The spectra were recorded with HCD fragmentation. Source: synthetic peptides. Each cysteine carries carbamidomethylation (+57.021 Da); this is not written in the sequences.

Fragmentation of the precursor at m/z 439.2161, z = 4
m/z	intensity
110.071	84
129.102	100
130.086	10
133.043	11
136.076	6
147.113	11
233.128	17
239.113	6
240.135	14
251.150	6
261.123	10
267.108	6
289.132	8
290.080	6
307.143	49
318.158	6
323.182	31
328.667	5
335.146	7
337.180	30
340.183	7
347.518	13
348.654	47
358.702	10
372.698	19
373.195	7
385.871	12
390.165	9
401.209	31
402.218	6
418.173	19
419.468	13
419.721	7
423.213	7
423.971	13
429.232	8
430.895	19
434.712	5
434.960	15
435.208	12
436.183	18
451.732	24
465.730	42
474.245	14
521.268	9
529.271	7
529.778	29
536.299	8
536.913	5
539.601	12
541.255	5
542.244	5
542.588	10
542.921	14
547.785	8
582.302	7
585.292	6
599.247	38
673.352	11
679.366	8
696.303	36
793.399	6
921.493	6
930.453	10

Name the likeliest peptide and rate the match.
HERIHAGEKPYECK, high, 99%

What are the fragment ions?
y1 +K at 147.113 | y2 +C at 307.143 | y3 +E at 436.183 | y4 +Y at 599.247 | y5 +P at 696.303 | y5(2+) at 348.654 | y9(2+) at 541.255 | y13(3+) at 539.601 | b2 +HE at 267.108 | b3 +R at 423.213 | b4 +I at 536.299 | b5 +H at 673.352 | b5(2+) at 337.180 | b6(2+) +A at 372.698 | b7(2+) +G at 401.209 | b8 +E at 930.453 | b8(2+) at 465.730 | b9(2+) +K at 529.778 | b10(3+) +P at 385.871 | y1-18 at 129.102 | y1-17 at 130.086 | y2-18 at 289.132 | y3-18 at 418.173 | b5-17(2+) at 328.667 | b9-17(2+) at 521.268 | a2 at 239.113 | parent-18(4+) at 434.712 | parent-17(4+) at 434.960 | int. PY-28 at 233.128 | int. IH at 251.150 | int. PY at 261.123 | int. EC at 290.080 | int. PYE at 390.165 | Imm-H at 110.071 | Imm-C(cam) at 133.043 | Imm-Y at 136.076 | parent-17(4+) 13C at 435.208

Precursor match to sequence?
From the calculated m/z, 439.2164, an error of -0.7 ppm follows.

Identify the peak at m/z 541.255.
The peak at m/z 541.255 belongs to y9(2+), i.e. the last 9 residues (AGEKPYECK), charge 2+.

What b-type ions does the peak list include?
b2, b3, b4, b5, b6, b7, b8, b9 and b10.